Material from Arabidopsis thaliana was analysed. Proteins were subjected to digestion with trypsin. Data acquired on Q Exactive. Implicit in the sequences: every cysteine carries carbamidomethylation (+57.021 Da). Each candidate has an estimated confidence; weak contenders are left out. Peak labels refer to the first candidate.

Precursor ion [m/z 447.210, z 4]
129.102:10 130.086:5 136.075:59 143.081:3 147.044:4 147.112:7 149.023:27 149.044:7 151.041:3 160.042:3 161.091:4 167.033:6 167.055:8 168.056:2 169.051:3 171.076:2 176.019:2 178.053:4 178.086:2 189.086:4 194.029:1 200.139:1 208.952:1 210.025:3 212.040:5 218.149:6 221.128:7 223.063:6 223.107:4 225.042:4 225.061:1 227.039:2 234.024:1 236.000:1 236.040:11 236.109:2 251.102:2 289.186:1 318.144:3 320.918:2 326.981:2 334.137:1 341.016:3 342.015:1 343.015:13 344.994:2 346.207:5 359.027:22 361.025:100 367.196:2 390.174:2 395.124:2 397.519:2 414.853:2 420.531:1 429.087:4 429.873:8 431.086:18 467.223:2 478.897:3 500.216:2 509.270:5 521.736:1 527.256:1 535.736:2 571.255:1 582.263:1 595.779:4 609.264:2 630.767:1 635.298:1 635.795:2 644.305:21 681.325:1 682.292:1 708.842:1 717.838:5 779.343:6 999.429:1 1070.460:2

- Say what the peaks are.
  147.112 -> y1 +K, 218.149 -> y2 +A, 289.186 -> y3 +A, 346.207 -> y4 +G, 509.270 -> y5 +Y, 595.779 -> y11(2+), 397.519 -> y11(3+), 644.305 -> y12(2+) +P, 429.873 -> y12(3+), 717.838 -> y13(2+) +F, 478.897 -> y13(3+), 251.102 -> b2 +YS, 129.102 -> y1-18, 130.086 -> y1-17, 200.139 -> y2-18, 635.298 -> y12-18(2+), 635.795 -> y12-17(2+), 334.137 -> b3-18, 630.767 -> b11-17(2+), 223.107 -> a2, 136.075 -> immonium Y

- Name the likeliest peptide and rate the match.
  {"YSTFPHRSEGDYGAAK": "confident"}

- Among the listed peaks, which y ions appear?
  y1, y2, y3, y4, y5, y11, y12 and y13.

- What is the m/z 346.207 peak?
  The ion y4 gives the peak at m/z 346.207; it corresponds to the last 4 residues (GAAK), charge 1+.

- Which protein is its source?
  Small ribosomal subunit protein uS5c (rps5, P93014), residues 215 to 230 (shared; other genes: 1).